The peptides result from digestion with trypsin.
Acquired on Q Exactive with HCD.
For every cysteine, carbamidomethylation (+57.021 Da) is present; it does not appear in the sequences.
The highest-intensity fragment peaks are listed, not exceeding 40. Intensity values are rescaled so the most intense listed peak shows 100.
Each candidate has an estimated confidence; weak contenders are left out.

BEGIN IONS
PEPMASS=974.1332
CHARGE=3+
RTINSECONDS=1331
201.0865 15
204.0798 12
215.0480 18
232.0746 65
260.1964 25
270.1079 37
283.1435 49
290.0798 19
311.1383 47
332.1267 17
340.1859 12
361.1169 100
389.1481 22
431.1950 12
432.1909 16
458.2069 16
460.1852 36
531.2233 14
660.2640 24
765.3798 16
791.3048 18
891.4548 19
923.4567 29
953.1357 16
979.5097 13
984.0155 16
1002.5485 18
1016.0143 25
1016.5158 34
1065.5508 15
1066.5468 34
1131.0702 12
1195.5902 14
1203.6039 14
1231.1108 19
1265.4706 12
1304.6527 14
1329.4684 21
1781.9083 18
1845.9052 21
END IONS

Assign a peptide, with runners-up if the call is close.
ACEVAEMVGKPEIAMTHSTITM(ox)GAELK
P(correct): 99%
Other candidates: none

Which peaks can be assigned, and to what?
mz,ion
201.0865,internal AE
204.0798,a2
232.0746,b2
260.1964,y2
290.0798,internal CE
332.1267,internal AEM
340.1859,internal PEI
361.1169,b3
389.1481,internal CEV
431.1950,internal VAEM
432.1909,a4
460.1852,b4
531.2233,b5
660.2640,b6
765.3798,y7
791.3048,b7
891.4548,y17-CH4SO²⁺
923.4567,y17²⁺
979.5097,y9
984.0155,y19-CH4SO²⁺
1002.5485,y10-CH4SO
1016.0143,y19²⁺
1016.5158,y19²⁺+i
1065.5508,y20²⁺
1066.5468,y10
1131.0702,y21²⁺
1195.5902,y22²⁺
1203.6039,y11
1231.1108,y23²⁺
1304.6527,y12
1781.9083,y17-CH4SO
1845.9052,y17

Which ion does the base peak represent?
m/z: 361.1169 | Ion: b3 | Description: the first 3 residues (ACE), charge 1+

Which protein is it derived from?
5,10-methenyltetrahydromethanopterin hydrogenase (hmd, Q50758, Methanothermobacter thermautotrophicus), residues 25 to 51.

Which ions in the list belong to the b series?
b2, b3, b4, b5, b6 and b7.

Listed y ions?
y2, y7, y9, y10, y11, y12, y17, y19, y20, y21, y22 and y23.